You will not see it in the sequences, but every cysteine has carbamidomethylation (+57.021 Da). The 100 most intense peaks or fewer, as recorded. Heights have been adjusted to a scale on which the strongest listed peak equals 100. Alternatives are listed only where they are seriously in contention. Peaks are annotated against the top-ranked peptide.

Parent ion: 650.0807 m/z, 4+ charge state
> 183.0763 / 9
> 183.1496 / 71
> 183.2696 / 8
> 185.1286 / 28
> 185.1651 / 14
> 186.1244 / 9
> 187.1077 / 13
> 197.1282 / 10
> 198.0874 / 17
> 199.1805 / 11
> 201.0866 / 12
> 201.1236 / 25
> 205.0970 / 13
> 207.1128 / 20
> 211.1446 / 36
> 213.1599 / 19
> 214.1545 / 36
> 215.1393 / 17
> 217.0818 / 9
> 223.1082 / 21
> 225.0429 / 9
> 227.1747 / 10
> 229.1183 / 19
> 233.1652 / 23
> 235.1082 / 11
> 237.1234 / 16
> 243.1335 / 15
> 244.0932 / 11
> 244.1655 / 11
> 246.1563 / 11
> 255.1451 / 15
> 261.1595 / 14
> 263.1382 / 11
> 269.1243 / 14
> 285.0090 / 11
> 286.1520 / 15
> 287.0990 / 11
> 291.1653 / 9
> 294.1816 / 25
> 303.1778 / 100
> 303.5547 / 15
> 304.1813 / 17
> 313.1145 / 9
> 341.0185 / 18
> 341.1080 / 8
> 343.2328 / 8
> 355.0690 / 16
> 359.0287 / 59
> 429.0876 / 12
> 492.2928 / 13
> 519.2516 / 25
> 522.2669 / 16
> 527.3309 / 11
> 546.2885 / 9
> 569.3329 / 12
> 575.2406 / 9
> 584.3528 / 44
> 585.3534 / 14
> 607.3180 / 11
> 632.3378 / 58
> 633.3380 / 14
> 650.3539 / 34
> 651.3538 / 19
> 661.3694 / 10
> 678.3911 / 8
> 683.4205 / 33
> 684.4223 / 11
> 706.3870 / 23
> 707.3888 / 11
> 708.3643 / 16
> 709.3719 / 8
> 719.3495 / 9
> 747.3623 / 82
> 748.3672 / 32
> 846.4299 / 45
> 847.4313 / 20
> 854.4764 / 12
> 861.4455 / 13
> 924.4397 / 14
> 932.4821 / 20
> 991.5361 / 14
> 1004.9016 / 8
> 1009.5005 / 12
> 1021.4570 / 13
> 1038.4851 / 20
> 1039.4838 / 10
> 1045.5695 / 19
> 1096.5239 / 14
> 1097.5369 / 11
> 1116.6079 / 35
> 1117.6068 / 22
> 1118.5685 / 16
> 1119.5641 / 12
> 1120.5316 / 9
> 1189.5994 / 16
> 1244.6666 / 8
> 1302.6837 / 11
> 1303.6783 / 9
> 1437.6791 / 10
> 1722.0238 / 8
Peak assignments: 303.1778 (y2 +QR), 519.2516 (y4 +TD), 632.3378 (y5 +L), 747.3623 (y6 +D), 846.4299 (y7 +V), 1009.5005 (y8 +Y), 1096.5239 (y9 +S), 185.1286 (b2 +AL), 569.3329 (b6), 706.3870 (b7 +H), 1045.5695 (b10 +PIE), 1116.6079 (b11 +A), 1302.6837 (b12 +W), 286.1520 (y2-NH3), 678.3911 (a7), 304.1813 (y2 13C), 633.3380 (y5 13C), 707.3888 (b7 13C), 748.3672 (y6 13C), 847.4313 (y7 13C), 1097.5369 (y9 13C), 1117.6068 (b11 13C), 1303.6783 (b12 13C)
Call: ALAEALHPIEAWAQSYVDLTDQR [0.99]
Theoretical neutral mass: 2596.2922 Da
Explained intensity: 34%
Backbone bonds with an ion: 13 of 22
From protein: MarR family transcriptional regulator (yybR, A0A380DUY9)
Protein positions: 91-113
Observed mass: 2596.294 Da

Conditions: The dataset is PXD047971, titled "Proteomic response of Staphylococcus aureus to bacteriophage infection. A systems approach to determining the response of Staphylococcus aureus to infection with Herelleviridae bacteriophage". Material from Staphylococcus aureus was analysed. The sample: strain: SA191REV (sequence type 239); material: cells; medium: LB. Digestion of the proteins employed trypsin. Instrument used: Q Exactive HF.